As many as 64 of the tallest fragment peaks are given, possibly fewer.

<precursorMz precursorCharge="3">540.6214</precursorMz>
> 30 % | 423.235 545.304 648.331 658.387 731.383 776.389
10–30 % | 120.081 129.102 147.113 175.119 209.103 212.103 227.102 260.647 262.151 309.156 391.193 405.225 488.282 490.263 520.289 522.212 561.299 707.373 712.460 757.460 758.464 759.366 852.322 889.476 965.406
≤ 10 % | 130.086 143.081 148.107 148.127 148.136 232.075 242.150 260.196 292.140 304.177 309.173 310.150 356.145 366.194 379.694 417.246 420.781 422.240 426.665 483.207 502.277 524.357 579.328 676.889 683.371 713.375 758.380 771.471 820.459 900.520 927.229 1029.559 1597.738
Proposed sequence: HATLPPNIQSAVESR (confidence 0.99)
Modifications: none; Chemical formula: C69H114N22O23; Monoisotopic mass: 1618.8427 Da; Backbone bonds with an ion: 13 of 14; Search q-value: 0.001; Measured neutral mass: 1618.842 Da; Residues whose order the peaks leave open: H1-A2
Labelled peaks:
y6	648.331
b4	423.235
b7	731.383
y7	776.389
b2	209.103
y5	561.299
b5++	260.647
y2	262.151
y4	490.263
internal PPN	309.156
b4-H2O	405.225
y1	175.119
y3	391.193
y7-NH3	759.366
internal PN	212.103
y8	889.476
b5	520.289
internal LPPN	422.240
y7-H2O++	379.694
internal IQ	242.150
b7-H2O	713.375
y7-H2O	758.380
b7++	366.194
b3	310.150
b5-H2O	502.277
b6++	309.173
b3-H2O	292.140

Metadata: Protease used: trypsin. Source instrument: Q Exactive.